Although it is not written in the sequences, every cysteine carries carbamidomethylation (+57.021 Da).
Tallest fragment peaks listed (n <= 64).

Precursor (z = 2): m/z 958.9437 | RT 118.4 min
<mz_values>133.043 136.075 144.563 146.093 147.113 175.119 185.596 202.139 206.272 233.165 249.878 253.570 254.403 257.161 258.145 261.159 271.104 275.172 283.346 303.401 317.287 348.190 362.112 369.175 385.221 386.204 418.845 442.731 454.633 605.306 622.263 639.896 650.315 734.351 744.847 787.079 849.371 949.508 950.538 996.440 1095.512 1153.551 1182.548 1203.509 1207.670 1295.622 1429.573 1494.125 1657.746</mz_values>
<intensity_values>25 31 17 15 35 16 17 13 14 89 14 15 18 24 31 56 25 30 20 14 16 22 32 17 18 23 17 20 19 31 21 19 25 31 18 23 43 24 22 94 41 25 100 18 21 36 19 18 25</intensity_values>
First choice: FISNCLSVFDEAMQQK
Conf.: high
Other possibilities: none close
PTMs: only the fixed ones; Monoisotopic mass: 1915.8808 Da; Error: -4.2 ppm; Intensity explained: 58%; Bonds covered: 11 of 15; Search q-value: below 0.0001; Protein match: E3 UFM1-protein ligase 1 (ufl1, A0A8C4GM53); Protein positions: 368-383; Protein's organism: Dicentrarchus labrax; Precursor neutral mass: 1915.873 Da; Residues the ladder does not order: F1-I2, N4-C5, A12-Q14
Assignments: 133.043 [C(cam) immonium], 147.113 [y(1)], 233.165 [a(2)], 257.161 [y(2)-H2O], 258.145 [y(2)-NH3], 261.159 [b(2)], 275.172 [y(2)], 348.190 [b(3)], 362.112 [internal SNC], 385.221 [y(3)-H2O], 386.204 [y(3)-NH3], 605.306 [y(5)], 622.263 [b(5)], 734.351 [y(6)], 849.371 [y(7)], 996.440 [y(8)], 1095.512 [y(9)], 1182.548 [y(10)], 1295.622 [y(11)]

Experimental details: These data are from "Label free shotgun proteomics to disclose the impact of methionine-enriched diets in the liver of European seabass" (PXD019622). The sample under study is from Dicentrarchus labrax. Liver protein extracted in urea/thiourea/CHAPS, 2-D cleanup, SP3 preparation, Trypsin/LysC digestion; nanoLC on 50 cm C18 EASY-Spray column coupled to Q Exactive, positive DDA top-10 HCD; TOP3 precursor-intensity label-free quantification. The sample: material: liver; time: 85 days of feeding. Peptides were generated by digestion with trypsin. Note that the instrument was Q Exactive.